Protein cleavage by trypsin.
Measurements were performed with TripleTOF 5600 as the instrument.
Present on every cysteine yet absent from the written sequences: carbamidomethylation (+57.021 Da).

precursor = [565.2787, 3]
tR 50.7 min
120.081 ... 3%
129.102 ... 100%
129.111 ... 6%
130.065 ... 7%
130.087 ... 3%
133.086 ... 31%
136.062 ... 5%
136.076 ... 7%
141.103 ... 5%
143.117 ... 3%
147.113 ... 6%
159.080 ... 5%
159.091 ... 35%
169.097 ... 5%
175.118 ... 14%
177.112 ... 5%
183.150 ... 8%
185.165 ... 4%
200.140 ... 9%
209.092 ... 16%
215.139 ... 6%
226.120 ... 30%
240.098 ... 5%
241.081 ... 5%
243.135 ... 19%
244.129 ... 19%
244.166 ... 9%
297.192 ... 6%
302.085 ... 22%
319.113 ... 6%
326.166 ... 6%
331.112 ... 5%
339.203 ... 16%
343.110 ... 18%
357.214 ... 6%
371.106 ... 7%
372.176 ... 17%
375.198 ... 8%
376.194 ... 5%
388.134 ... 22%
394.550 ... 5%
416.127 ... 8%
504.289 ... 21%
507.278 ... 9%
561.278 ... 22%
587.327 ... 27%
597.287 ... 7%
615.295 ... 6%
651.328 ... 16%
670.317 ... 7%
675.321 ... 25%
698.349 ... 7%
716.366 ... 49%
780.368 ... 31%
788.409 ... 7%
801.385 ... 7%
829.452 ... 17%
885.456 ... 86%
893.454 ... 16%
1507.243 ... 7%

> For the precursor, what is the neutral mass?
First m/z − 1.00728, then × 3: 1692.814 Da.

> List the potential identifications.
{"DKLEEWIEM[+15.9949]SNRK": "almost certain, 99%"}

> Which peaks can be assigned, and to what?
129.10 = y1-18 | 130.09 = y1-17 | 147.11 = y1 | 159.09 = imm W | 226.12 = b2-18 | 244.13 = b2 | 326.17 = y5^2+ | 339.20 = b3-18 | 357.21 = b3 | 372.18 = int. LEE | 504.29 = y4 | 587.33 = y5-64 | 597.29 = b5-18 | 615.30 = b5 | 651.33 = y5 | 716.37 = y6-64 | 780.37 = y6 | 801.39 = b6 | 829.45 = y7-64 | 893.45 = y7

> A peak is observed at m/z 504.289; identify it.
Peak m/z 504.289 -> y4: the last 4 residues (SNRK), charge 1+.